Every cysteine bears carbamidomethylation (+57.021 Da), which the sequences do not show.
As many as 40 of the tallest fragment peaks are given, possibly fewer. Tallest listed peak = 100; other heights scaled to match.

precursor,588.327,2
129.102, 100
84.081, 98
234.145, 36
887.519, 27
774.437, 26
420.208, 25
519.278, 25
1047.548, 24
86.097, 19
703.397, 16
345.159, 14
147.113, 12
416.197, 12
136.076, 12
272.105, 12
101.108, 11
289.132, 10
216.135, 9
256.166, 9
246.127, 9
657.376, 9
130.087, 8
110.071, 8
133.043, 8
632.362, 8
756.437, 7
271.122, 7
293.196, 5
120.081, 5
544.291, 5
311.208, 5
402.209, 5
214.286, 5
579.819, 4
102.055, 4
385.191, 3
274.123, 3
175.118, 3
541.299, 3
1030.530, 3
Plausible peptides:
#1 KCLAAIVGESK 0.99
Formula: C50H90N14O16S
Calculated monoisotopic mass: 1174.6380 Da
Intensity explained: 91%
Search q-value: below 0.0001
Observed mass: 1174.639 Da
Order taken from the database: G8-E9
Labelled peaks:
y1 +K	147.113
y2 +S	234.145
y4 +GE	420.208
y5 +V	519.278
y6 +I	632.362
y7 +A	703.397
y8 +A	774.437
y9 +L	887.519
y10 +C	1047.548
b2 +KC	289.132
b5 +LAA	544.291
b6 +I	657.376
b7 +V	756.437
y1-H2O	129.102
y1-NH3	130.087
y2-H2O	216.135
y10-NH3	1030.530
b2-H2O	271.122
b2-NH3	272.105
b3-NH3	385.191
a1	101.108
int. CL-CO	246.127
int. LAA	256.166
int. CL	274.123
int. CLA	345.159
int. CLAA	416.197
imm. K-NH3	84.081
imm. L/I	86.097
imm. E	102.055
imm. C(cam)	133.043

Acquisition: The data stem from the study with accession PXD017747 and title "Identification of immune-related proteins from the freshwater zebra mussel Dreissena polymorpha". Taxon: Dreissena polymorpha. The digesting enzyme was trypsin. Acquisition instrument: Q Exactive HF.